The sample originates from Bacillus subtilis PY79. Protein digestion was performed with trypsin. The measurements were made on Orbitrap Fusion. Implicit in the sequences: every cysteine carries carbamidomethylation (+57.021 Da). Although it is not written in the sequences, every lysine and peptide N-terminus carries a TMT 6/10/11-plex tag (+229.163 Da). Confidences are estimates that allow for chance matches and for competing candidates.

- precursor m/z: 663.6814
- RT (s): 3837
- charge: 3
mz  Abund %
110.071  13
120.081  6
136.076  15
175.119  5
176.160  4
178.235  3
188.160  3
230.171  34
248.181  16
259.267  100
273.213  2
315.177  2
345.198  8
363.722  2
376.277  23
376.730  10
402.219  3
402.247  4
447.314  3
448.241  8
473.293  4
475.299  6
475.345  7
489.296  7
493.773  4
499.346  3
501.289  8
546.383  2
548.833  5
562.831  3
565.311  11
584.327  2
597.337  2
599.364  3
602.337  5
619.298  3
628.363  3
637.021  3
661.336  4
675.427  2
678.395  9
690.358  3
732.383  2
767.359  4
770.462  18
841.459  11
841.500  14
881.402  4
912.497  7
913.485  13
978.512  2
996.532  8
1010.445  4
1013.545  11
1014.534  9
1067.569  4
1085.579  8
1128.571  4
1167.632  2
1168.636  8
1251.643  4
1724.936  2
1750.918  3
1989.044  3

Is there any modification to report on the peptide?
Reportable modification: yes; oxidation on M5.

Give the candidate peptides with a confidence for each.
NGVTM[Oxidation]LDTAYIYGIGR
Estimated confidence: 0.99

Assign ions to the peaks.
136.08 imm. Y
175.12 y1
230.17 whole tag
402.25 y4
448.24 y8-NH3++
565.31 y5
584.33 b4-NH3
678.40 y6
841.46 y7
912.50 y8
1013.55 y9
1128.57 y10
1750.92 b15-CH4SO
1989.04 parent

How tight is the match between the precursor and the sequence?
The calculated value is m/z 663.6819, and the resulting error is -0.8 ppm.

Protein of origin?
Aldo-keto reductase IolS (iolS, P46336), residues 47 to 62.